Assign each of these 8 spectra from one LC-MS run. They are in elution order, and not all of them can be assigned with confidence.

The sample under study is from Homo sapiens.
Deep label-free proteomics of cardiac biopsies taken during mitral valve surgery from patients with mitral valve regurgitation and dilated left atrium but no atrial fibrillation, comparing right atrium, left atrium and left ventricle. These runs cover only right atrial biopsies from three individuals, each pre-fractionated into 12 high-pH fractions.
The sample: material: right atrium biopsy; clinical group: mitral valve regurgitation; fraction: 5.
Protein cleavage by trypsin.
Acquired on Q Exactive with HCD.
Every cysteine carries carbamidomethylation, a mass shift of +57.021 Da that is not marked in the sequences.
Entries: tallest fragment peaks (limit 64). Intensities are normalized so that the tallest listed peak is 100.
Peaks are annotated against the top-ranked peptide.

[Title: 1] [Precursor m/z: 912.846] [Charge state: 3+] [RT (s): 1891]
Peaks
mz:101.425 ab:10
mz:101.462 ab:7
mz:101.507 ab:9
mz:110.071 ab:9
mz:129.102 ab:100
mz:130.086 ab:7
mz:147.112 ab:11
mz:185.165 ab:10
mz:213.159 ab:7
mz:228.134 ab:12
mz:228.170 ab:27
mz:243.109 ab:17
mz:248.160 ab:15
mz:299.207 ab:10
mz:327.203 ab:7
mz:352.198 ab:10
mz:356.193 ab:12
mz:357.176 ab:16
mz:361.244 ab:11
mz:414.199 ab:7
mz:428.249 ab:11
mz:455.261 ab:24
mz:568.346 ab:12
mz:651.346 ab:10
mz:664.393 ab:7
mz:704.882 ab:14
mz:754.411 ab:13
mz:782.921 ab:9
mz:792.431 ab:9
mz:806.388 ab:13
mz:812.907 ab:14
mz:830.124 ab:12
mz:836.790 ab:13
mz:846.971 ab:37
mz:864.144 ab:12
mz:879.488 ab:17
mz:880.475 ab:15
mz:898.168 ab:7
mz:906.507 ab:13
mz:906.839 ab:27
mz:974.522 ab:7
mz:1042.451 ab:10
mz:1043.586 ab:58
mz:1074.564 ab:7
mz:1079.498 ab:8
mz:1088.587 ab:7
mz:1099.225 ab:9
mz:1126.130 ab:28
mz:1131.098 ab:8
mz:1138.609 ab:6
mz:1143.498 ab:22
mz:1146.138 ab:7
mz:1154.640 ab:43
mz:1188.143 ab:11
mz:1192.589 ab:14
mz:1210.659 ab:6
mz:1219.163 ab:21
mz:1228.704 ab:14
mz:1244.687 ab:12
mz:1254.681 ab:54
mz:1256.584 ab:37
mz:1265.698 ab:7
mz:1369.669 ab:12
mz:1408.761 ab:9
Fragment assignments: y1 = 147.112 | y2 = 248.160 | y3 = 361.244 | y9 = 1043.586 | y11 = 1228.704 | y12^2+ = 664.393 | y21^2+ = 1126.130 | y22^2+ = 1154.640 | y23^2+ = 1219.163 | y24^2+ = 1254.681 | y24^3+ = 836.790 | y25^3+ = 879.488 | b2 = 228.170 | b3 = 299.207 | b4 = 428.249 | b14 = 1408.761 | b14^2+ = 704.882 | b15^2+ = 754.411 | b16^2+ = 782.921 | b17^2+ = 846.971 | b22^2+ = 1138.609 | b23^2+ = 1188.143 | b24^2+ = 1244.687 | y1-18 = 129.102 | y1-17 = 130.086 | y22-17^2+ = 1146.138 | y23-17^2+ = 1210.659 | precursor-18^3+ = 906.507 | precursor-17^3+ = 906.839 | internal VL-28 = 185.165 | internal VL = 213.159 | internal LN = 228.134 | internal KPT = 327.203 | immonium H = 110.071
Proposed peptides:
  VKAEGPGLNRTGVEVGKPTHFTVLTK isolated at M+1 - 90%
Mods: none
Stretches of unproven order: P6-E14, P18-T22

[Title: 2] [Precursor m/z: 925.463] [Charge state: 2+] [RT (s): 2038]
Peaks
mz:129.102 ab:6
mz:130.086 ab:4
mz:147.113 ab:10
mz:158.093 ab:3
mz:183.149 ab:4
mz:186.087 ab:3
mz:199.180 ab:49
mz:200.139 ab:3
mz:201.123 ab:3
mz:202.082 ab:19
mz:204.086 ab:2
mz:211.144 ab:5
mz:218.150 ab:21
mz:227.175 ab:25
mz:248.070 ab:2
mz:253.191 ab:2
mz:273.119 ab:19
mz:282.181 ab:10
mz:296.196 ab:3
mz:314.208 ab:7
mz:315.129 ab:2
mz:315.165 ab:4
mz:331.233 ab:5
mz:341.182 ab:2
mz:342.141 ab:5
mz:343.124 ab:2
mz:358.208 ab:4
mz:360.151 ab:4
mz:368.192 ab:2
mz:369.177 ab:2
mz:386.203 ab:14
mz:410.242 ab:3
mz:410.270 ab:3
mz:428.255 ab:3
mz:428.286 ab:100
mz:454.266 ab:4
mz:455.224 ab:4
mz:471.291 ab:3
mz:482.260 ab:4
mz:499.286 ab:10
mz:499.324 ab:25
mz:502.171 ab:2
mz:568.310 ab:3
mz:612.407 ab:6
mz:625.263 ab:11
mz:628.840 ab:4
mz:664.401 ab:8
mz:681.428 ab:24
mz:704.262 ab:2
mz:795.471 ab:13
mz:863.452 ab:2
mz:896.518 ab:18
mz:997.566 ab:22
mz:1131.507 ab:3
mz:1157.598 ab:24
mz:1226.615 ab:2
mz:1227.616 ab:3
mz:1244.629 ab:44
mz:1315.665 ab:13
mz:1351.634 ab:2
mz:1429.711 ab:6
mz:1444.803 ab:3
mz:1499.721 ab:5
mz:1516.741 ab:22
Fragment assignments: no ion series assigned
Proposed peptides: no reliable match

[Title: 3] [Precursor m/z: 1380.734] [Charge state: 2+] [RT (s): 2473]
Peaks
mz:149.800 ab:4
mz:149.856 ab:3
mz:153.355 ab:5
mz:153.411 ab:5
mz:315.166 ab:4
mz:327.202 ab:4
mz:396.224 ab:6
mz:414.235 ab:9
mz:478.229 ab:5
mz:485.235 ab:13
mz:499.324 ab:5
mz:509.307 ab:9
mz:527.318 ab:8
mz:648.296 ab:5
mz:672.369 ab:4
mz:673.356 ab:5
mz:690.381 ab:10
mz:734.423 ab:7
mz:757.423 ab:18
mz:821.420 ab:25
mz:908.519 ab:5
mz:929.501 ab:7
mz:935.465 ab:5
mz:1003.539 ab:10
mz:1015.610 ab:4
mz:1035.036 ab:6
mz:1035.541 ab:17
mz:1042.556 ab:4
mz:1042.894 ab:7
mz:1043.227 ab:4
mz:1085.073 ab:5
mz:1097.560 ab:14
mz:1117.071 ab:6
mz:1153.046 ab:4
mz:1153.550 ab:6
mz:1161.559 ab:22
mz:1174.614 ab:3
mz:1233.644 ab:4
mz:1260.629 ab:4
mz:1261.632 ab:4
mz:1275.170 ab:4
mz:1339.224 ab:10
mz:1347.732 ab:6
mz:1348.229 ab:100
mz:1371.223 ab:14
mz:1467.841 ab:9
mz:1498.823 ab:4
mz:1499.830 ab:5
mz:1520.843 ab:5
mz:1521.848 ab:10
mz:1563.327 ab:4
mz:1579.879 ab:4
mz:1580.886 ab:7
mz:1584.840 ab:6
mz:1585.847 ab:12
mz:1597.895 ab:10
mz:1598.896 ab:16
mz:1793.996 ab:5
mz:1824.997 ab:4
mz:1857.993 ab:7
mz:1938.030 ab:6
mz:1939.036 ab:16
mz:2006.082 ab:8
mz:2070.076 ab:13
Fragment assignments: y7 = 821.420 | y8 = 935.465 | y10 = 1161.559 | y11 = 1260.629 | y14 = 1584.840 | y19^2+ = 1035.036 | b3 = 327.202 | b4 = 414.235 | b5 = 527.318 | b6 = 690.381 | b11 = 1174.614 | b14 = 1498.823 | b15 = 1597.895 | b18 = 1938.030 | y7-64 = 757.423 | y10-64 = 1097.560 | y14-64 = 1520.843 | b4-18 = 396.224 | b5-18 = 509.307 | b6-18 = 672.369 | b6-17 = 673.356 | b15-18 = 1579.879 | a5 = 499.324 | precursor-64^2+ = 1347.732 | precursor-17^2+ = 1371.223 | internal NSL = 315.166 | internal NSLY = 478.229 | internal PDGSK = 485.235 | y19^2+ M+1 = 1035.541 | y11 M+1 = 1261.632 | precursor-64^2+ M+1 = 1348.229 | b14 M+1 = 1499.830 | y14-64 M+1 = 1521.848 | b15-18 M+1 = 1580.886 | y14 M+1 = 1585.847 | b15 M+1 = 1598.896 | b18 M+1 = 1939.036
Proposed peptides:
  LVNSLYPDGSKPVKVPENPPSM(+15.99)VFK isolated at M+2 - 85%
  something unlisted - 15%
Mods: oxidation on M22
Stretches of unproven order: L1-N3, P7-K11, P12-K14, P16-E17, P19-K25

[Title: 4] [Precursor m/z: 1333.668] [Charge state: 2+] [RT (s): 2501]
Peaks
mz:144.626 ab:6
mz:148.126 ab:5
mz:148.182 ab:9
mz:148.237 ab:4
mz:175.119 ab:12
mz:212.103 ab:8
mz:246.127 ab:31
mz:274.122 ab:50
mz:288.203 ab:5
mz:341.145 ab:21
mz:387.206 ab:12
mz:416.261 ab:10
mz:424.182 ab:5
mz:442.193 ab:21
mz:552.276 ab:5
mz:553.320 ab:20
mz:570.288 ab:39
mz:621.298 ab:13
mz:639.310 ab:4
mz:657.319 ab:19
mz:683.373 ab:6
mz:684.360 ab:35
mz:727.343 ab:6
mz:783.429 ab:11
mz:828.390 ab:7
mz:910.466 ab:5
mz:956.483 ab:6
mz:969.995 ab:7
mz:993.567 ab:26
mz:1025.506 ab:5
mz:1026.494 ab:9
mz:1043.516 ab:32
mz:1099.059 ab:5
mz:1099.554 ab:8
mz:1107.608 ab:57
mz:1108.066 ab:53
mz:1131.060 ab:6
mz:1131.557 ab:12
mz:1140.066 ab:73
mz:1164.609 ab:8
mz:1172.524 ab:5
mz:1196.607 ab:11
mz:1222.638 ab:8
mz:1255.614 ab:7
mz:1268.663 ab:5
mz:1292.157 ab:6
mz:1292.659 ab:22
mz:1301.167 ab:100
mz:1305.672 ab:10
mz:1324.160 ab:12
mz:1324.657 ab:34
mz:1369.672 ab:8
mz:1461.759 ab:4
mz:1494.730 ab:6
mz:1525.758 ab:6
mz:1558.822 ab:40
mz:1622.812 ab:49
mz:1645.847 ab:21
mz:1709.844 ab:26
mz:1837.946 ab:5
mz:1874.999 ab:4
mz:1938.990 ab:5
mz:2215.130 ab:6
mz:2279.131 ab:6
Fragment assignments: y1 = 175.119 | y2 = 288.203 | y3 = 416.261 | y4 = 553.320 | y5 = 684.360 | y6 = 783.429 | y8 = 993.567 | y9 = 1107.608 | y10 = 1222.638 | y11 = 1369.672 | y13 = 1525.758 | y14 = 1622.812 | y15 = 1709.844 | y16 = 1837.946 | y17 = 1938.990 | y17^2+ = 969.995 | y20 = 2279.131 | y20^2+ = 1140.066 | y21^2+ = 1196.607 | b2 = 274.122 | b3 = 387.206 | b6 = 727.343 | b7 = 828.390 | b8 = 956.483 | b9 = 1043.516 | y11-64 = 1305.672 | y13-64 = 1461.759 | y14-64 = 1558.822 | y15-64 = 1645.847 | y16-18^2+ = 910.466 | y17-64 = 1874.999 | y20-64 = 2215.130 | y20-64^2+ = 1108.066 | y20-18^2+ = 1131.060 | y20-17^2+ = 1131.557 | y21-64^2+ = 1164.609 | b9-18 = 1025.506 | b9-17 = 1026.494 | b14-64 = 1494.730 | a2 = 246.127 | precursor-64^2+ = 1301.167 | precursor-18^2+ = 1324.160 | precursor-17^2+ = 1324.657 | internal PN = 212.103 | internal PNE = 341.145 | internal PNET = 442.193 | internal PNETK = 570.288 | internal PNETKS = 657.319
Proposed peptides:
  CIIPNETKSPGVM(+15.99)DNPLVMHQLR isolated at M+1 - 99%
Mods: oxidation on M13
Stretches of unproven order: C1-I2, P4-E6, G11-V12, P16-L17

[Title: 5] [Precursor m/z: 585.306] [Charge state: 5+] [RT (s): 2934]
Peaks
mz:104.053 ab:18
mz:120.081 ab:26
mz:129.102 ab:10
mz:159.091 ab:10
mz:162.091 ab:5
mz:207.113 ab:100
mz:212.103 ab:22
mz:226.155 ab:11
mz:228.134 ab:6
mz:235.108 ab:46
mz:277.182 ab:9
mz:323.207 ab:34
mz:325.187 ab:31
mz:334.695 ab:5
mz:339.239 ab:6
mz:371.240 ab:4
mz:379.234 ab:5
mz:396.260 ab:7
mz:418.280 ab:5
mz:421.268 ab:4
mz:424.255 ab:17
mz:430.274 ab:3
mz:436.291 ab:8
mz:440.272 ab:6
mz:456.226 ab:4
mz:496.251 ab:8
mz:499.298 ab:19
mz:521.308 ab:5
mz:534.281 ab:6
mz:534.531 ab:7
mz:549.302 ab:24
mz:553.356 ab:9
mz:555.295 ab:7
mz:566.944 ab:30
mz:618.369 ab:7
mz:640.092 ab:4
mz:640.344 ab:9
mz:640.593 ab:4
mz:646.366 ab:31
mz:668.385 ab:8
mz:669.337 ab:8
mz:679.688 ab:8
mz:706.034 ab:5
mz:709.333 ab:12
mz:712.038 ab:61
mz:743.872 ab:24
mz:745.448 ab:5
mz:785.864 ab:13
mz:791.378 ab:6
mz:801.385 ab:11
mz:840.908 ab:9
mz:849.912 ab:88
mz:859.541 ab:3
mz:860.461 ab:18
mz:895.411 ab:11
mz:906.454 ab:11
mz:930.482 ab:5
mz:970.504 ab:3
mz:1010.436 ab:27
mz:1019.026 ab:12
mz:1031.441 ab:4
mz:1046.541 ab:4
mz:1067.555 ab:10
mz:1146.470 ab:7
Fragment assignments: y5 = 549.302 | y6 = 709.333 | y7 = 895.411 | y8 = 1010.436 | y13^2+ = 785.864 | b16^3+ = 555.295 | y1-18 = 129.102 | immonium F = 120.081 | immonium W = 159.091
Proposed peptides:
  EVNAAIAATKSRHSVQFVDWCPTGFK isolated at M+3 - 55%
  EVN(+0.98)AAIAATKSRHSVQFVDWCPTGFK isolated at M+2 - 5%
  something unlisted - 40%
Deamidation and a 13C precursor both add about 1 Da.

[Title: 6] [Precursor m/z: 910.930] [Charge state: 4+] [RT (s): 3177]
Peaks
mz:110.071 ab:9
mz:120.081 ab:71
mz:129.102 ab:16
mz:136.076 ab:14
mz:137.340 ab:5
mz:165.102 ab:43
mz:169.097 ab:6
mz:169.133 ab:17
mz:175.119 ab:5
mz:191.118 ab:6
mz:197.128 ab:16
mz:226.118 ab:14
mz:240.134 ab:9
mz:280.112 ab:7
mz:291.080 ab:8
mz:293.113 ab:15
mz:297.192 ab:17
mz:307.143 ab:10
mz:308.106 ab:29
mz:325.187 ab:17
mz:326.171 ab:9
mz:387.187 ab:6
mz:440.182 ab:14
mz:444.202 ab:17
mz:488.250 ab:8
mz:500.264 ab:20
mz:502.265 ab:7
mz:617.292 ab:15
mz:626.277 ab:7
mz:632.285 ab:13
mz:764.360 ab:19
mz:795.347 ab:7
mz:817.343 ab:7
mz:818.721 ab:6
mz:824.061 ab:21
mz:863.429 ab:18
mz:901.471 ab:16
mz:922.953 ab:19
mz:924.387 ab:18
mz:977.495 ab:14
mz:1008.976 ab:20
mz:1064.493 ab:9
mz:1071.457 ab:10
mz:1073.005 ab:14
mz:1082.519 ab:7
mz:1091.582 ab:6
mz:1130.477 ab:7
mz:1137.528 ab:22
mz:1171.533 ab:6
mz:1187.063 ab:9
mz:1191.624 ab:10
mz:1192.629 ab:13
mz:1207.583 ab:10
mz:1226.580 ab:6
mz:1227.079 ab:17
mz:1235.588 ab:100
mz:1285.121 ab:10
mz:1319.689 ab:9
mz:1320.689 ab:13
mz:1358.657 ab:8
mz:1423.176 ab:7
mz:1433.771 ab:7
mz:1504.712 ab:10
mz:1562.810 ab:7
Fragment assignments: y2 = 307.143 | y3 = 444.202 | y6 = 817.343 | y9 = 1130.477 | y15^2+ = 922.953 | y17^2+ = 1008.976 | y18^2+ = 1073.005 | y19^2+ = 1137.528 | y20^2+ = 1187.063 | y21^2+ = 1235.588 | y21^3+ = 824.061 | y22^2+ = 1285.121 | y23^2+ = 1358.657 | y24^2+ = 1423.176 | y25^2+ = 1504.712 | b2 = 308.106 | b6 = 632.285 | b7 = 795.347 | b8 = 924.387 | b9 = 1071.457 | y1-18 = 129.102 | y18-17^2+ = 1064.493 | y21-18^2+ = 1226.580 | y21-17^2+ = 1227.079 | a2 = 280.112 | internal PA = 169.097 | internal VP-28 = 169.133 | internal VP = 197.128 | internal PAG = 226.118 | internal YE = 293.113 | internal PAGV = 325.187 | internal PVE = 326.171 | internal YEF = 440.182 | internal PAGVY = 488.250 | internal PAGVYE = 617.292 | internal PVEQGD = 626.277 | immonium H = 110.071 | immonium F = 120.081 | immonium Y = 136.076
Proposed peptides:
  FCPAGVYEFVPVEQGDGFRLQINAQNCVHCK isolated at M+1 - 99%
Mods: only the fixed ones
Stretches of unproven order: F1-C2, P3-V6, G15-D16, G17-I22, N23-Q25, N26-V28, C30-K31

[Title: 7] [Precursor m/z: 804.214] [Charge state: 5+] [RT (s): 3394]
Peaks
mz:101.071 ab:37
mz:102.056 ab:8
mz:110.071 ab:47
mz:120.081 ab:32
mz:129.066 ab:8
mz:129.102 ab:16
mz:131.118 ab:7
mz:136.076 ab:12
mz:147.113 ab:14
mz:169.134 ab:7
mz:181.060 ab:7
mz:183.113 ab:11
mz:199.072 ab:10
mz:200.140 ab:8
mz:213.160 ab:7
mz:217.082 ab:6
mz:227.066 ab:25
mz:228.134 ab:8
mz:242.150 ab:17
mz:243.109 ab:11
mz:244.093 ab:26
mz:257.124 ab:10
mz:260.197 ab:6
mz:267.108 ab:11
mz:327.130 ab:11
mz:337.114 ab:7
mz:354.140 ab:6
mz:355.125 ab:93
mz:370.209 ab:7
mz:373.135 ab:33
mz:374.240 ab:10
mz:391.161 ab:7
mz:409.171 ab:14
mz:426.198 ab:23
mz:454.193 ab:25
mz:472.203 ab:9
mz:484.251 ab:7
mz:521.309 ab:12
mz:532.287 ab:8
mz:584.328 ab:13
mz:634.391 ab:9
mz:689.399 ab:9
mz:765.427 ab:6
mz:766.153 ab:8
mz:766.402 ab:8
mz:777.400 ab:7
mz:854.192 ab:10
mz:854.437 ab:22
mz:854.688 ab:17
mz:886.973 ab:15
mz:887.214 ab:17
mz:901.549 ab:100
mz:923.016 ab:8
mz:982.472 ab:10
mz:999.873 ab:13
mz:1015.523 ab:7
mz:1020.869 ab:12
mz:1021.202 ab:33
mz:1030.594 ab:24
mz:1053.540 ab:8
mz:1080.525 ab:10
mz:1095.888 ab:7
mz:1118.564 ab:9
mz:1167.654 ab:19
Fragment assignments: y1 = 147.113 | y2 = 260.197 | y3 = 374.240 | y4 = 521.309 | y5 = 634.391 | y8 = 901.549 | y9 = 1030.594 | y10 = 1167.654 | y10^2+ = 584.328 | y18^2+ = 1053.540 | y26^3+ = 1020.869 | b3 = 373.135 | b4 = 472.203 | y1-18 = 129.102 | b2-18 = 227.066 | b3-18 = 355.125 | b4-18 = 454.193 | a1 = 102.056 | a2 = 217.082 | internal QV-28 = 200.140 | internal VL = 213.160 | internal QV = 228.134 | internal LQ = 242.150 | internal QN = 243.109 | internal DQ = 244.093 | internal QQ = 257.124 | internal HE = 267.108 | internal LQQ = 370.209 | internal LQQN = 484.251 | immonium Q = 101.071 | immonium H = 110.071 | immonium F = 120.081 | y26^3+ M+1 = 1021.202
Proposed peptides:
  EDQVLQQNPPKFDKIEDMAM(+15.99)LTFLHEPAVLFNLK isolated at M+2 - 45%
  EDQVLQQNPPKFDKIEDM(+15.99)AMLTFLHEPAVLFNLK isolated at M+2 - 40%
  something unlisted - 15%
These differ only in where the modification sits.

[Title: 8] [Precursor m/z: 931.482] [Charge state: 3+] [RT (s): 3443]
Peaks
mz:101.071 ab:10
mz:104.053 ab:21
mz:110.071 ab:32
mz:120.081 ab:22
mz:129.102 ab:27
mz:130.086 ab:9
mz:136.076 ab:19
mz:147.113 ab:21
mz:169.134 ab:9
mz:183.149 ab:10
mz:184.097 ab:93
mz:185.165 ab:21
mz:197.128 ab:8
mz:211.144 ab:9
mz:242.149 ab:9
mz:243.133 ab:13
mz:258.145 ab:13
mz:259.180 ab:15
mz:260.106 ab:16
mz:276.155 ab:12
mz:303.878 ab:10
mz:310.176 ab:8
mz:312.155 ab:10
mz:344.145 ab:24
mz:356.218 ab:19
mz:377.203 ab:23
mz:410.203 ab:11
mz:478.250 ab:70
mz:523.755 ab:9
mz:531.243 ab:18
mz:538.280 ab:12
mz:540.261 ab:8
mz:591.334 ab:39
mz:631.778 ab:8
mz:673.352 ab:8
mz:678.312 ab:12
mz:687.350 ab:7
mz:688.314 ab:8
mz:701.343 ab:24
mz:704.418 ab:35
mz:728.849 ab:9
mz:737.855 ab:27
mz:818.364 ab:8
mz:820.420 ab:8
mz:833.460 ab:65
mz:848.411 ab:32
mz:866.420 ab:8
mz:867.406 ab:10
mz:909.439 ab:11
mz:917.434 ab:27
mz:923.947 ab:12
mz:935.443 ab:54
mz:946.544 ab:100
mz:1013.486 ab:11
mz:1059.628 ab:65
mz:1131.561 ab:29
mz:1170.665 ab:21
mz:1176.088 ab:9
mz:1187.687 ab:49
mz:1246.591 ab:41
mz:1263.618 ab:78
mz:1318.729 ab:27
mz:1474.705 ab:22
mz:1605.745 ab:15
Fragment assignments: y1 = 147.113 | y2 = 276.155 | y3 = 377.203 | y4 = 478.250 | y5 = 591.334 | y6 = 704.418 | y7 = 833.460 | y8 = 946.544 | y9 = 1059.628 | y10 = 1187.687 | y11 = 1318.729 | b5 = 538.280 | b6 = 701.343 | b7 = 848.411 | b8 = 935.443 | b10 = 1131.561 | b11 = 1246.591 | b12 = 1474.705 | b12^2+ = 737.855 | b13 = 1605.745 | b14^2+ = 867.406 | b15^2+ = 923.947 | y1-18 = 129.102 | y1-17 = 130.086 | y2-18 = 258.145 | y10-17 = 1170.665 | b8-18 = 917.434 | b12-18^2+ = 728.849 | a2 = 185.165 | a6 = 673.352 | a7 = 820.420 | internal PV-28 = 169.134 | internal PV = 197.128 | internal QL = 242.149 | internal LE = 243.133 | internal MQ = 260.106 | internal PVD = 312.155 | internal DK(+100.02) = 344.145 | internal LLE = 356.218 | immonium Q = 101.071 | immonium M = 104.053 | immonium H = 110.071 | immonium F = 120.081 | immonium Y = 136.076
Proposed peptides:
  VIGMHYFSPVDK(+100.02)MQLLEIITTEK - 90%
Mods: succinylation on K12
Stretches of unproven order: V1-H5, P9-V10